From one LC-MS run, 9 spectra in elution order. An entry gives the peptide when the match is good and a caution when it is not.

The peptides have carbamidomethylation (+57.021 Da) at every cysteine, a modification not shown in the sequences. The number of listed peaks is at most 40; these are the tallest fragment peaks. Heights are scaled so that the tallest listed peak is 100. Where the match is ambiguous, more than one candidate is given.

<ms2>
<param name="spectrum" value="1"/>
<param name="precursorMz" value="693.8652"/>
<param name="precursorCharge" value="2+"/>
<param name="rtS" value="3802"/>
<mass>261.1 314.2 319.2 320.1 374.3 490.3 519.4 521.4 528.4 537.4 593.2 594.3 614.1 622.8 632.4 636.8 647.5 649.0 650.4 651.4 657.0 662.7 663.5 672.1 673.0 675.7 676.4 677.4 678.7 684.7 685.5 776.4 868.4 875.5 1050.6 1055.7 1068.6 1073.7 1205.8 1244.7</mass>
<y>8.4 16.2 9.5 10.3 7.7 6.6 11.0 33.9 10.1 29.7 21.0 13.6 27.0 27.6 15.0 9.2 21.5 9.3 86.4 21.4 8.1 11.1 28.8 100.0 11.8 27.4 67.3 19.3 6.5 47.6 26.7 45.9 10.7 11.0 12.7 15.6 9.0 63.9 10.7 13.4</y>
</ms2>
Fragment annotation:
b3	314.2
y3	319.2
y5	519.4
y11^2	537.4
b6-18	593.2
y13-18^2	614.1
y13^2	622.8
y7	647.5
p-18^2	684.7
y8	776.4
b9	868.4
y9	875.5
b11-18	1050.6
b11	1068.6
y11	1073.7
y13	1244.7
Top candidate: [+43.0058]-VGNPTVEGATVTAK [0.85]
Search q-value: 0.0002 | Protein: Large ribosomal subunit protein bL21 (rplU, P26908) | Neutral mass: 1385.716 Da | Order taken from the database: G2-N3, P4-T5, G8-A9, T10-V11, T12-K14

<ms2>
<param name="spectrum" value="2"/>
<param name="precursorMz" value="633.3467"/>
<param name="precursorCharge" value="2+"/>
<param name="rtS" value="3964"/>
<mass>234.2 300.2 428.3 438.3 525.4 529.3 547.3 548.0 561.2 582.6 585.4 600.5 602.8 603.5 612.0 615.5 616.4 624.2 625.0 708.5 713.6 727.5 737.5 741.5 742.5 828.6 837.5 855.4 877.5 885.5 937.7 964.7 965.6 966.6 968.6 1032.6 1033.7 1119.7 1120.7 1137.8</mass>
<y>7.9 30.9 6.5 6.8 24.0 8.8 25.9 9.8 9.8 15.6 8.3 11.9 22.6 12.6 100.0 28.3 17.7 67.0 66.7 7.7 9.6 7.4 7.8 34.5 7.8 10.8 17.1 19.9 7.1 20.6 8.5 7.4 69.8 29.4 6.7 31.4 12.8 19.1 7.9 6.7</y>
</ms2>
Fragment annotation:
y2	234.2
y4	438.3
y5	525.4
b4	529.3
y10^2	547.3
p-18^2	624.2
y7	737.5
b6	741.5
b6 13C	742.5
b7	828.6
b8	885.5
y9	937.7
b9	1032.6
b9 13C	1033.7
b10	1119.7
b10 13C	1120.7
Top candidate: [+43.0058]-ERTVVISGFSK [0.70]
Neutral mass: 1264.679 Da

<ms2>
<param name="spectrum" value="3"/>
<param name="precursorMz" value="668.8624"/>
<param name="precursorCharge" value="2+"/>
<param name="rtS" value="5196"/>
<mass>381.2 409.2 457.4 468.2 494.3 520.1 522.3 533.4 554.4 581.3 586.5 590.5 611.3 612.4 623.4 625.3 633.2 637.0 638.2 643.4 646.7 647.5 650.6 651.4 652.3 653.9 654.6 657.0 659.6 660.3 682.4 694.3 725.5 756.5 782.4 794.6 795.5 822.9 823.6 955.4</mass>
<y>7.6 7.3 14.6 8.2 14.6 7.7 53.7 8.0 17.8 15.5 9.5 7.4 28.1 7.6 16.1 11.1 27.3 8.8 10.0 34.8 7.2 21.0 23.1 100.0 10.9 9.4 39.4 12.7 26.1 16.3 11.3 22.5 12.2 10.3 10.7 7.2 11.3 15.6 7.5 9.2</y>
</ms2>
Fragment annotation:
y5	457.4
b4	468.2
y11^2	533.4
b5	581.3
y6	586.5
y12^2	590.5
y7	643.4
b6	694.3
y8	756.5
Top candidate: [+43.0058]-NNPVLIGEPGVGK [0.90]
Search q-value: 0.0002 | Neutral mass: 1335.710 Da | Order taken from the database: P3-V4, P9-K13

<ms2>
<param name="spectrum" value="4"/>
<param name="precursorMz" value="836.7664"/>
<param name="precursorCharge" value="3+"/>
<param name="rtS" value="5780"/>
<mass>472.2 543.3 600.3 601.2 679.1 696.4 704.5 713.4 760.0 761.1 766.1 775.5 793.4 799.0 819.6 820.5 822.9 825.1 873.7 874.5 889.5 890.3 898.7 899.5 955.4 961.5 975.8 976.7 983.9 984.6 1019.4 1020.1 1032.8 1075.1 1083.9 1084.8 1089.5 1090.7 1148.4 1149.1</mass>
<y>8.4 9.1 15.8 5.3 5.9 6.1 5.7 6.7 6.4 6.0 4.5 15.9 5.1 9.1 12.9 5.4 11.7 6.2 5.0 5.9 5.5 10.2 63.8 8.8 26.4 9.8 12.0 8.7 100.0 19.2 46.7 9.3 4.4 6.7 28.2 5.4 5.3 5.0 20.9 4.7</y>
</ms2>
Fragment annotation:
b4	472.2
b5	543.3
b6	600.3
b6 13C	601.2
b7	713.4
y21^3	799.0
y15-18^2	889.5
y15^2	898.7
y16^2	955.4
y17^2	983.9
y18^2	1019.4
y19^2	1083.9
y20^2	1148.4
Top candidate: [+43.0058]-AVEEAGIEPVDRPEIDVEKIEK [0.35]
Neutral mass: 2507.277 Da

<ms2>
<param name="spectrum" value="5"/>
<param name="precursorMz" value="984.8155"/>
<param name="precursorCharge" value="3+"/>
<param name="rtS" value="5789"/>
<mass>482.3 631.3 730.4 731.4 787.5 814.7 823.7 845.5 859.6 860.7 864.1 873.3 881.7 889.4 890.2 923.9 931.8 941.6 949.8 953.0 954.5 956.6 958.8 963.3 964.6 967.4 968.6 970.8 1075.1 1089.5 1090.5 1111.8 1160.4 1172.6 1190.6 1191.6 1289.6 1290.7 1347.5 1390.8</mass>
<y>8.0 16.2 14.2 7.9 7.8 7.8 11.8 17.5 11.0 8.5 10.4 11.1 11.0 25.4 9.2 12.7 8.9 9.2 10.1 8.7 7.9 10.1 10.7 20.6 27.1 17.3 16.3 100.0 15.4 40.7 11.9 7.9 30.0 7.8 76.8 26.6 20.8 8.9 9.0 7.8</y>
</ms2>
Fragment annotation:
y5	631.3
y6	730.4
b7-17	787.5
b15-18^2	823.7
y7	845.5
b9-18 or y8-18	956.6
y19^2	1075.1
y9	1089.5
y9 13C	1090.5
y21^2	1160.4
y10-18	1172.6
y10	1190.6
y10 13C	1191.6
y11	1289.6
y11 13C	1290.7
b24^2	1347.5
y12	1390.8
Top candidate: LGEYK[+43.0058]GLGIEKDDTTVTDEDVQNELK [0.20] or [+43.0058]-LGEYKGLGIEKDDTTVTDEDVQNELK [0.15]
Positional isomers that this scan does not fully resolve.
Neutral mass: 2951.425 Da

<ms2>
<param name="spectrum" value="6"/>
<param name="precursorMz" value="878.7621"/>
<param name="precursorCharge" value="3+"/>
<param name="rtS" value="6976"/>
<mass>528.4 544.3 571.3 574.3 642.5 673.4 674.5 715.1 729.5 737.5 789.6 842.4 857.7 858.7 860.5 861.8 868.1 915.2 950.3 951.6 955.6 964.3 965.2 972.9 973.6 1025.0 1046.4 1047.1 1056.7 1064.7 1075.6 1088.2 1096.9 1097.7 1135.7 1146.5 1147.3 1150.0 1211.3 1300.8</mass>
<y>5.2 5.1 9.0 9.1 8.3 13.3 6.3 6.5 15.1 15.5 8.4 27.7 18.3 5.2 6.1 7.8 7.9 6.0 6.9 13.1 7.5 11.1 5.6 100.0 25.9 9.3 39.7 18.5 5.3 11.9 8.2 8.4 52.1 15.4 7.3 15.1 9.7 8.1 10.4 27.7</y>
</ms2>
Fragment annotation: none
Top candidate: unidentified
Neutral mass: 2633.264 Da

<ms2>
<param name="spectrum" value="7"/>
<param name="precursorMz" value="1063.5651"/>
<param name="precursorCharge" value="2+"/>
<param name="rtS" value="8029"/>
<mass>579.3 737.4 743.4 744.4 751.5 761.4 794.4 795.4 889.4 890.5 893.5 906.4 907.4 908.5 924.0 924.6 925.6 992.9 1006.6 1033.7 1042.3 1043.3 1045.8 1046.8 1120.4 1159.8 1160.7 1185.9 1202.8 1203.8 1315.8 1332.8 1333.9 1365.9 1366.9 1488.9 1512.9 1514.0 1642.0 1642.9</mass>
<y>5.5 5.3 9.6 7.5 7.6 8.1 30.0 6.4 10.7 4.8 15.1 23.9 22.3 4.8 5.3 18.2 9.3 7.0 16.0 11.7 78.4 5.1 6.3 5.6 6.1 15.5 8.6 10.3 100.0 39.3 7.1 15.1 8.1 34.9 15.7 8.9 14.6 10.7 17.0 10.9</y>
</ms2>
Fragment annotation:
y4	579.3
y6	737.4
b7-18	743.4
b7	761.4
y7	794.4
y7 13C	795.4
y8	893.5
b8-18	906.4
b8	924.6
b8 13C	925.6
y9	1006.6
y11	1202.8
y11 13C	1203.8
b12-17	1315.8
b12	1332.8
b12 13C	1333.9
y12	1365.9
y12 13C	1366.9
y13	1512.9
y13 13C	1514.0
y14	1642.0
y14 13C	1642.9
Top candidate: GTLNVEFYPVLVGSAFK[+43.0058]NK [0.85]
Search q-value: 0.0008 | Protein: Elongation factor G (fusA, P80868) | Neutral mass: 2125.116 Da | Order taken from the database: G1-V5, P9-V10, S14-A15, F16-K19

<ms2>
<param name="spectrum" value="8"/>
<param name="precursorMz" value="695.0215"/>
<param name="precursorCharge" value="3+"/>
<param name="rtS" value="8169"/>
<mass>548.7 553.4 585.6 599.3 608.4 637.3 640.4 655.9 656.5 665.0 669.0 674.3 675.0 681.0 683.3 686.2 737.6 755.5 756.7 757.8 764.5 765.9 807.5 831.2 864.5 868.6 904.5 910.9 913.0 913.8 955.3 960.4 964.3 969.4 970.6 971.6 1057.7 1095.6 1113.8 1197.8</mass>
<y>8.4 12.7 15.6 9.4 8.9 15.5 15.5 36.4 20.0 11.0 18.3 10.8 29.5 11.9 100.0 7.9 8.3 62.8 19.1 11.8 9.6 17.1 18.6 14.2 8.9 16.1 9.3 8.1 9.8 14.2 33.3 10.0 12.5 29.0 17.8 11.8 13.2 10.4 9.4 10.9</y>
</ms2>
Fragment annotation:
y5	553.4
b10^2	608.4
y6	640.4
b11-18^2	655.9
b11^2	665.0
y7	755.5
y7 13C	756.7
b13^2	765.9
b6	807.5
y8	868.6
y16^2	913.8
y17^2	964.3
b8	1057.7
y11-18	1095.6
y11	1113.8
Top candidate: [+43.0058]-LTFFRVYSGTLDSGSYVK [0.80]
Neutral mass: 2082.043 Da

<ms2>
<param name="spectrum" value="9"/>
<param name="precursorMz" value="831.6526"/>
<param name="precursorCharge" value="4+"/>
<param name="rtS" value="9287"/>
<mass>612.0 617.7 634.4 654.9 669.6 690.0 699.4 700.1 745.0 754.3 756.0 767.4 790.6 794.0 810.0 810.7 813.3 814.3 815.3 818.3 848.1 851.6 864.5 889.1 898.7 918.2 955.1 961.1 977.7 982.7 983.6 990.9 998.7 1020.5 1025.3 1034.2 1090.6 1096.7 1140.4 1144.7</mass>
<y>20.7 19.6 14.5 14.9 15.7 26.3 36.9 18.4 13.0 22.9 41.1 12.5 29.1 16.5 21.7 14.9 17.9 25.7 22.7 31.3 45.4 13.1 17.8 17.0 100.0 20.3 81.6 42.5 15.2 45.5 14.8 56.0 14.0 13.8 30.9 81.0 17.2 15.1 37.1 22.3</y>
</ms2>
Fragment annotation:
y11^2	612.0
y12^2	669.6
y19^3	690.0
b7-18	754.3
y14^2	790.6
y15^2	848.1
y7 or y23^3	851.6
y16^2	898.7
y17^2	955.1
y26^3	961.1
y18^2	990.9
y27^3	998.7
y19^2	1034.2
y20^2	1090.6
Top candidate: [+43.0058]-ATDLQSIQDEISALTDEIDGISNRTEFNGK [0.25]
Neutral mass: 3322.581 Da

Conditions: The sample is from Bacillus subtilis subsp. subtilis str. 168. Experimental condition: strain: 168 trp+; material: cells; extract: Lys-C digest; method: LTQ Orbitrap Elite, CID. Note that fragmentation was by CID. Fragments were measured at unit resolution, so match them within 0.5 m/z.